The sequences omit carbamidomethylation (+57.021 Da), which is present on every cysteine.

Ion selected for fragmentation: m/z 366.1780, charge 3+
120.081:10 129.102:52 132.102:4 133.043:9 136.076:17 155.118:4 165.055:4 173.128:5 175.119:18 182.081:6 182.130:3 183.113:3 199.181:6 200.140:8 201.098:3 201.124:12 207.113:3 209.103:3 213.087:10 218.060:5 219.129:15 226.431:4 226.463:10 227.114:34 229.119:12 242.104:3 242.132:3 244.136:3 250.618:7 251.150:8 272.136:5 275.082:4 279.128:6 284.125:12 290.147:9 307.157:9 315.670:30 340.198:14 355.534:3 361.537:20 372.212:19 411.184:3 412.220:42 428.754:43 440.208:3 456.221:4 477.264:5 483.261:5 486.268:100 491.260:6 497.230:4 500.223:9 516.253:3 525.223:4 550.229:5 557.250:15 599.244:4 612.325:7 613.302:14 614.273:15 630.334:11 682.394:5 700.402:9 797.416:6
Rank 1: KAPDAGGCLHA
Conf.: firm
Calculated mass: 1095.5131 Da
Explained intensity: 27%
Backbone bonds with an ion: 7 of 10
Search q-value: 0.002
Source protein: Fibrinogen beta chain (FGB, P02675)
Organism: Homo sapiens
Peptide ends: one end was not made by the enzyme
Residues whose order the peaks leave open: K1-A2, P3-D4, H10-A11
Peak annotations: 133.043 = immonium C(cam), 182.130 = b_2-H2O+, 183.113 = b_2-NH3+, 200.140 = b_2+, 209.103 = y_2-H2O+, 227.114 = y_2+, 242.132 = b_5++, 250.618 = y_4++, 275.082 = internal-GGC, 279.128 = y_5++, 284.125 = internal-APD, 290.147 = b_7-H2O++, 340.198 = y_3+, 411.184 = internal-CLH, 412.220 = b_4+, 483.261 = b_5+, 557.250 = y_5+, 614.273 = y_6+

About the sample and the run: Sample: Homo sapiens. Conditions of this sample: material: decellularized placental extracellular matrix. Digestion: trypsin. Data acquired on Orbitrap Exploris 480.